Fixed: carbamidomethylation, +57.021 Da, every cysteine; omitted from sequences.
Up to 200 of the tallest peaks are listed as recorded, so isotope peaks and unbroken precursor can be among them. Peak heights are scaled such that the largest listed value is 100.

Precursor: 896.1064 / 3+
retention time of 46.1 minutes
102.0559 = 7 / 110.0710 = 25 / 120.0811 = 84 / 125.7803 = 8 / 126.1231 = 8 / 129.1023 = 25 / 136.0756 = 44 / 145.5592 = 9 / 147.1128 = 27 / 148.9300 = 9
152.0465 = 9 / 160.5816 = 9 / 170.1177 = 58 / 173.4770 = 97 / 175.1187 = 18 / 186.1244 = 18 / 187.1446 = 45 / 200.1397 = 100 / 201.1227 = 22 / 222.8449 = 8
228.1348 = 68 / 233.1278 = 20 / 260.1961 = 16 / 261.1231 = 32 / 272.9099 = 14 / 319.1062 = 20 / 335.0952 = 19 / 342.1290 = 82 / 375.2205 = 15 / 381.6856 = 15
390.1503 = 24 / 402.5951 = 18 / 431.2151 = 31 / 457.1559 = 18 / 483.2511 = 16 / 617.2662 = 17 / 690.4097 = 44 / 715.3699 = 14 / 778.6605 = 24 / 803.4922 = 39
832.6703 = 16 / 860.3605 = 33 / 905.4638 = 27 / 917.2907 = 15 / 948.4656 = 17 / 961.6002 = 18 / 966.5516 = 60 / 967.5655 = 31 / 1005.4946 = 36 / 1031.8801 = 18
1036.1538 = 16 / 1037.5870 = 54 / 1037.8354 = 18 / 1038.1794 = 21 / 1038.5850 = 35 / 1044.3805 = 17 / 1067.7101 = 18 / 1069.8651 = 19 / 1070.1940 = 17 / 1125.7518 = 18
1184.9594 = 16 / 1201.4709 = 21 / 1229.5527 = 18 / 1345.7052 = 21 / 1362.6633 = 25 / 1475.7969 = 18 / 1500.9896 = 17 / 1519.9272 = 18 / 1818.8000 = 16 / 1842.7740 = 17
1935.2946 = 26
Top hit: NISCAAQDPEDLSTFAYITK[hydroxyisobutyryl]DLK (prob. 90%)
Elemental formula: C117H184N28O42S | Calculated monoisotopic mass: 2685.2844 Da | Mass error: +4.8 ppm | Explained intensity: 46% | Backbone bonds with an ion: 11 of 22 | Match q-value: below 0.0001 | Protein: Ankyrin repeat and sterile alpha motif domain-containing protein 1B (Anks1b, Q8BIZ1) | Protein's organism: Mus musculus | Order not shown by the fragments: N1-I2, S3-A6, Q7-D8, P9-D11, L12-F15, T19-K20
Peak assignments: imm E 102.06, imm F 120.08, y1-H2O 129.10, imm Y 136.08, y1 147.11, a2 200.14, b2 228.13, y2 260.20, internal SCA 319.11, internal DPE 342.13, y3 375.22, internal TK[hydroxyisobutyryl]D 431.22, internal DPED 457.16, b6 617.27, y5 690.41, y6 803.49, b8 860.36, y15-NH3^2+ 905.46, y7 966.55, y8 1037.59, y8 M+1 1038.59, b11 1201.47

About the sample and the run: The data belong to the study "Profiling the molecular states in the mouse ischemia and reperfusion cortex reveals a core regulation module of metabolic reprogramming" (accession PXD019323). Organism(s): Mus musculus. Protease used: trypsin. Instrument = Q Exactive Plus; fragmentation = HCD.